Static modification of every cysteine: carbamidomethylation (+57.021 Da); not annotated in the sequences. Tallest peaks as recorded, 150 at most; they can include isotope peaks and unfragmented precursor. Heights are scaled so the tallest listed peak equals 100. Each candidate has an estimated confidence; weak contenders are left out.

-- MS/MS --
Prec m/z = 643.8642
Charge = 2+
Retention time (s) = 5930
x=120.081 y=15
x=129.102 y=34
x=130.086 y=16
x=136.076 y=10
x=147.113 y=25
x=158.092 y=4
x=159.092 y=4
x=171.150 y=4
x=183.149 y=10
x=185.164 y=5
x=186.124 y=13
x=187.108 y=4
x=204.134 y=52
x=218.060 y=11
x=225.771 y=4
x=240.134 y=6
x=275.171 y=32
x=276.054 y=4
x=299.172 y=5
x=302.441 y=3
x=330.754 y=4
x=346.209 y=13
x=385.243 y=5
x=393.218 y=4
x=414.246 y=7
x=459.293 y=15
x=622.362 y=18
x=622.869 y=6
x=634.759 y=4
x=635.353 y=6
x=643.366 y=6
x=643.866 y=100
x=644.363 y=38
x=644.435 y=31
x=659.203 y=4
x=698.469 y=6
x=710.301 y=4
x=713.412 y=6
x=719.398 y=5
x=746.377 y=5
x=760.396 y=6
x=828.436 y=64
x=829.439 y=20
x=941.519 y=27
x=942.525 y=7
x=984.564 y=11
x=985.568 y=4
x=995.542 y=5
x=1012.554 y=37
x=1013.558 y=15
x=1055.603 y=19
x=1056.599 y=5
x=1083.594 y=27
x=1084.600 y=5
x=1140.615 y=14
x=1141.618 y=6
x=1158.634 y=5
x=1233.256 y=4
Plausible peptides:
1) (+43.01)-TLRLWDLAAGK (fairly high, 90%)
Mods: carbamylation on the N-terminus; Chemical formula: C58H95N17O16; Theoretical neutral mass: 1285.7143 Da; Explained intensity: 77%; Bonds covered: 8 of 10; Measured neutral mass: 1285.714 Da
Ions assigned:
| m/z | ion |
|---|---|
| 643.866 | prec^2 |
| 828.436 | b6 |
| 204.134 | y2 |
| 644.363 | prec^2 isotope |
| 1012.554 | b8 |
| 129.102 | y1-H2O |
| 275.171 | y3 |
| 1083.594 | b9 |
| 941.519 | b7 |
| 147.113 | y1 |
| 829.439 | b6 isotope |
| 1055.603 | a9 |
| 130.086 | y1-NH3 |
| 1013.558 | b8 isotope |
| 459.293 | y5 |
| 1140.615 | b10 |
| 186.124 | y2-H2O |
| 346.209 | y4 |
| 984.564 | a8 |
| 414.246 | b3 |
| 942.525 | b7 isotope |
| 1141.618 | b10 isotope |
| 760.396 | y7 |
| 240.134 | b2-H2O |
| 713.412 | b5 |
| 635.353 | prec-NH3^2 |
| 1084.600 | b9 isotope |
| 1056.599 | a9 isotope |
| 159.092 | W immonium |
| 187.108 | y2-NH3 |
| 985.568 | a8 isotope |

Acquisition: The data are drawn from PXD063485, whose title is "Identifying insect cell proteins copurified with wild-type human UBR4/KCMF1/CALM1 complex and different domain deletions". Sample: Trichoplusia ni. Conditions of this sample: strain: High Five cells; material: purified recombinant human UBR4/KCMF1/CALM1 complex with copurified insect proteins; extract: HisTrap affinity and size-exclusion purification. Digestion enzyme: trypsin. The mass spectrometer used was Orbitrap Exploris 480, with HCD as the fragmentation method.